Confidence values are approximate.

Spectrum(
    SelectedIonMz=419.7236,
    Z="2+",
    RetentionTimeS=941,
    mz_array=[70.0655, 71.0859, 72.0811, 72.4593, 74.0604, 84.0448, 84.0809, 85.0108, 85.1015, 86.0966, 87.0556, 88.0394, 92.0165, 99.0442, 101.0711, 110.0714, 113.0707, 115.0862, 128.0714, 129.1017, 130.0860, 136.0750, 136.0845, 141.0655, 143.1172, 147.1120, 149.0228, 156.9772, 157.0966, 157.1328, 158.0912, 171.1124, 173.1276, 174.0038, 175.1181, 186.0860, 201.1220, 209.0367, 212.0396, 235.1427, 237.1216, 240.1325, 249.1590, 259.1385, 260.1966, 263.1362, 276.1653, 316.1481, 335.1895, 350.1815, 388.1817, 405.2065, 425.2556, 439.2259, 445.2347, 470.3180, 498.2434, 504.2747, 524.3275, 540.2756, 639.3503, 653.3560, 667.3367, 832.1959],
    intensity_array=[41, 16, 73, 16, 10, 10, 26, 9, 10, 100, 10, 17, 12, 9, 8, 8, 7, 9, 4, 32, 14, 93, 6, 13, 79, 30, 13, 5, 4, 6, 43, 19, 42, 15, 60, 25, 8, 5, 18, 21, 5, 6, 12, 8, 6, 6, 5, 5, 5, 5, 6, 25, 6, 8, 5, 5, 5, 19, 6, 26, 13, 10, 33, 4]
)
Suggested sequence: NAITYTR
Conf.: near certain, 99%
Mods: none | Elemental formula: C36H59N11O12 | Calculated mass: 837.4345 Da | Explained intensity: 34% | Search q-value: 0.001
Assigned peaks: immonium T 74.0604 | immonium L/I 86.0966 | a1 87.0556 | immonium Y 136.0750 | a2 158.0912 | y1 175.1181 | b2 186.0860 | y2-17 259.1385 | y2 276.1653 | y3 439.2259 | y4 540.2756 | y5 653.3560

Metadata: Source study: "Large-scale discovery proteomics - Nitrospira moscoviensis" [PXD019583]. The origin of the sample is Nitrospira moscoviensis. Recorded for this sample: run type: fraction series; strain: M-1; genome: NZ_CP011801.1; material: cells; medium: NOB mineral salts medium with nitrite; setting: membrane bioreactor, steady state; extract: soluble protein fraction, high pH reversed-phase fractionated; fraction: high pH fraction 2. Protease: trypsin. Measured on Q Exactive.